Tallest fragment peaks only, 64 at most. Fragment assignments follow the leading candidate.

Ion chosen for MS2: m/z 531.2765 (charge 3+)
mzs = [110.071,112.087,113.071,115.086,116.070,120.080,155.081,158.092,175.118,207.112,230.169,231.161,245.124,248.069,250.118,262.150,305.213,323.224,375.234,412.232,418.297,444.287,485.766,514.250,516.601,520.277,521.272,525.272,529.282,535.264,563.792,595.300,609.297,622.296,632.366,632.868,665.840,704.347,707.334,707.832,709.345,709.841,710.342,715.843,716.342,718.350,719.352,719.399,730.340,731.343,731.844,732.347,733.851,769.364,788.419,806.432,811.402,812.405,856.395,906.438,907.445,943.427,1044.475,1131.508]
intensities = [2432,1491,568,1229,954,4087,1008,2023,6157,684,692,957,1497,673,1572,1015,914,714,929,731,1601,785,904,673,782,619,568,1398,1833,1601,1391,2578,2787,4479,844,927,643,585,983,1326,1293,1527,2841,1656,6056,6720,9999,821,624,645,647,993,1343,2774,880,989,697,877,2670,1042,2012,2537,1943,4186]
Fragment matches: 112.087 R-NH3 immonium, 120.080 F immonium, 158.092 y1-NH3, 175.118 y1, 231.161 b1^2+, 245.124 y2-NH3, 248.069 int(SC(cam)), 262.150 y2, 305.213 intact tag, 375.234 y3, 412.232 b5^2+, 485.766 b6^2+, 520.277 b7-H2O^2+, 525.272 p-H2O^3+, 529.282 b7^2+, 535.264 y4, 609.297 b8^2+, 622.296 y5, 632.366 b3-NH3, 665.840 b9^2+, 719.399 b4-NH3, 769.364 y6, 806.432 b5-NH3, 856.395 y7, 943.427 y8, 1044.475 y9, 1131.508 y10
ID: (tmtpro)-RSTSSFSC(cam)LSR (confidence 99%)
Chemical formula: C59[13C]7H111N19[15N]2O22S | Calculated mass: 1590.8109 Da | Mass error: -2.0 ppm | Explained intensity: 45% | Protein: Keratin, type II cytoskeletal 2 epidermal (KRT2, P35908) | Location: 35-45 | Organism: Homo sapiens | Observed mass: 1590.808 Da | Order not shown by the fragments: none

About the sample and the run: Organism: Homo sapiens. Digest: trypsin. The measurements used Orbitrap Exploris 480 as the mass spectrometer and HCD for fragmentation.